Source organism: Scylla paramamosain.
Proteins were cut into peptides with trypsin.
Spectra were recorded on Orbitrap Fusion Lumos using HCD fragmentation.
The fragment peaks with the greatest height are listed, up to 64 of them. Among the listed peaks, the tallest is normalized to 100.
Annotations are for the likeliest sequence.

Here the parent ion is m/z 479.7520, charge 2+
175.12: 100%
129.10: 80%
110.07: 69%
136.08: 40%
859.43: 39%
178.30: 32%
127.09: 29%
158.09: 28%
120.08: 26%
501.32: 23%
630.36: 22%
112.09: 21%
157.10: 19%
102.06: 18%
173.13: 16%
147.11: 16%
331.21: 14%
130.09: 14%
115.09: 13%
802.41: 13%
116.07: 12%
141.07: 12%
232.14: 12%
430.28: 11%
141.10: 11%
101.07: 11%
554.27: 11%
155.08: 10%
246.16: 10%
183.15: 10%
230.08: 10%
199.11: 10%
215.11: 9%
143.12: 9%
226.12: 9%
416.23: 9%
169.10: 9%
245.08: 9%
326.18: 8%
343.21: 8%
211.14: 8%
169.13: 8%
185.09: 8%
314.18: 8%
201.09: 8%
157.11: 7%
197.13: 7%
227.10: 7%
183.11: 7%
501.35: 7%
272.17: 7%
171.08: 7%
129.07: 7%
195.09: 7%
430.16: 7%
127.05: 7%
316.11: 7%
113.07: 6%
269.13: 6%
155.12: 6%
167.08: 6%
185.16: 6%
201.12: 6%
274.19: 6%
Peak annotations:
175.12 → y(1)
232.14 → y(2)
331.21 → y(3)
430.28 → y(4)
501.32 → y(5)
630.36 → y(6)
802.41 → y(8)
859.43 → y(9)
157.10 → b(2)
157.11 → y(1)-H2O
158.09 → y(1)-NH3
215.11 → y(2)-NH3
314.18 → y(3)-NH3
129.10 → a(2)
230.08 → internal-GGD
316.11 → internal-DEA
102.06 → E immonium
112.09 → R-NH3 immonium
Assignment: VGGDEAVVGR [99%]
Calculated mass: 957.4880 Da
Mass error: +1.6 ppm
Bond coverage: 8 of 9
Protein match: Rap1 GTPase-GDP dissociation stimulator 1 (O3P69_020744, A0AAW0TQN3)
Organism: Scylla paramamosain
Measured neutral mass: 957.489 Da
Residues whose order the peaks leave open: G3-D4